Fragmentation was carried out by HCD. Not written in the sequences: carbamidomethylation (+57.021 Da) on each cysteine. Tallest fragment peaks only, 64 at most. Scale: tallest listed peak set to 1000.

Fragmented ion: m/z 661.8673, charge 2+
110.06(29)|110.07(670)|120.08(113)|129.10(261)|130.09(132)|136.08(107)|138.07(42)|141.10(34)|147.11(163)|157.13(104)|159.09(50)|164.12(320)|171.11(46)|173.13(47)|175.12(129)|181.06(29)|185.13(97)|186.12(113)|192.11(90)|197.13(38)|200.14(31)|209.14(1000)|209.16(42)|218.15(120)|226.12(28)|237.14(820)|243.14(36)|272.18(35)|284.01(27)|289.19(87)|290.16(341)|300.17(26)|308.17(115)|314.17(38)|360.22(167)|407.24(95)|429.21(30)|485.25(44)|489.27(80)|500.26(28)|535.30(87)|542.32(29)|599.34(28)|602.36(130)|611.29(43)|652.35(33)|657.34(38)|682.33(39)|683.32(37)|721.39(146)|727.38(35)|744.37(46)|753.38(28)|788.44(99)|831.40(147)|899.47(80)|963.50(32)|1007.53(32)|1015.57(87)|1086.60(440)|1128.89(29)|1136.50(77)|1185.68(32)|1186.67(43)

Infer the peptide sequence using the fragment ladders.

The precursor at m/z 661.8673, charge 2+, has a neutral mass of 1321.720 Da.

In the y series, reading runs from the C-terminus and begins at water plus a proton (19.018):
y1 147.11: +128.09 = K
y2 218.15: +71.04 = A
y3 289.19: +71.04 = A
y4 360.22: +71.03 = A
y5 489.27: +129.05 = E
y6 602.36: +113.09 = L/I
y7 788.44: +186.08 = W
y9 1015.57: +227.13 = perhaps A + R, or L/I + N, or Q + V (order unknown)
y10 1086.60: +71.03 = A
y11 1185.68: +99.08 = V
From the last y ion up to MH+: 137.05 = H

The b series is read from the N-terminus and starts from a proton (1.007):
b2 237.14: +236.13 = perhaps H + V (order unknown)
b3 308.17: +71.03 = A
b4 407.24: +99.07 = V
b5 535.30: +128.06 = Q
b6 721.39: +186.09 = W
b8 963.50: +242.11 = perhaps E + L/I, or N + Q (order unknown)

The matching sequence is HVAVQWLEAAAK, which has a calculated mass of 1321.714 Da. The steps do not tell L from I, so the letters chosen there are not shown by the ladders.

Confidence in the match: very high, 99%
Labelled peaks: 147.11: y1; 218.15: y2; 289.19: y3; 360.22: y4; 489.27: y5; 602.36: y6; 788.44: y7; 1015.57: y9; 1086.60: y10; 1185.68: y11; 237.14: b2; 308.17: b3; 407.24: b4; 535.30: b5; 721.39: b6; 963.50: b8; 129.10: y1-H2O; 130.09: y1-NH3; 200.14: y2-H2O; 899.47: y8-NH3; 290.16: b3-H2O; 209.14: a2; 171.11: int(VA); 243.14: int(LE); 272.18: int(WL-CO); 300.17: int(WL); 314.17: int(LEA); 485.25: int(AVQW); 110.07: H immonium; 159.09: W immonium